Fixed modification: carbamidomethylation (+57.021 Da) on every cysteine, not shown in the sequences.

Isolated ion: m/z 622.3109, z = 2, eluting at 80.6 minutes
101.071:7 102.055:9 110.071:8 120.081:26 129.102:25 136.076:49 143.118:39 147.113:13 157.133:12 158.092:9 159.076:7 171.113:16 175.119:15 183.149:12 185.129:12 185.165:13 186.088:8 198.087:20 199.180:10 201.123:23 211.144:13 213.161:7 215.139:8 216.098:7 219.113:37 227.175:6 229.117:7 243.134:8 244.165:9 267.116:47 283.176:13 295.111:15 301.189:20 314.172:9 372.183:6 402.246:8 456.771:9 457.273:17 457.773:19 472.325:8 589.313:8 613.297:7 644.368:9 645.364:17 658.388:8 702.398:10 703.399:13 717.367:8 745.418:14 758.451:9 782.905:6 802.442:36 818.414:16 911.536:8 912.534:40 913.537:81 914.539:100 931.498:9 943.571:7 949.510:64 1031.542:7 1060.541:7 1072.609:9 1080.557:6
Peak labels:
y1 +R: 175.119
y4 +ALI: 472.325
y6 +AD: 658.388
y7 +S: 745.418
y8 +G: 802.442
y9 +F: 949.510
y10 +M: 1080.557
b2 +YM: 295.111
y1-NH3: 158.092
y9-H2O: 931.498
a2: 267.116
internal GSA-H2O: 198.087
internal GSA: 216.098
imm(F): 120.081
imm(Y): 136.076
Candidates, best first:
1) YMFGSADALIR | firm
Modifications: none | Calculated monoisotopic mass: 1242.6067 Da | Error: +0.4 ppm | Cleavages seen: 7 of 10 | Measured neutral mass: 1242.607 Da | Stretches of unproven order: A6-D7, A8-I10

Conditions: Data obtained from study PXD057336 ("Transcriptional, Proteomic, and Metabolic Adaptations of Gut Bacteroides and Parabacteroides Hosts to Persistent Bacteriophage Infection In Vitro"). The proteins had been digested by trypsin. Peptides were fragmented with HCD and the spectra were recorded on Orbitrap Exploris 480.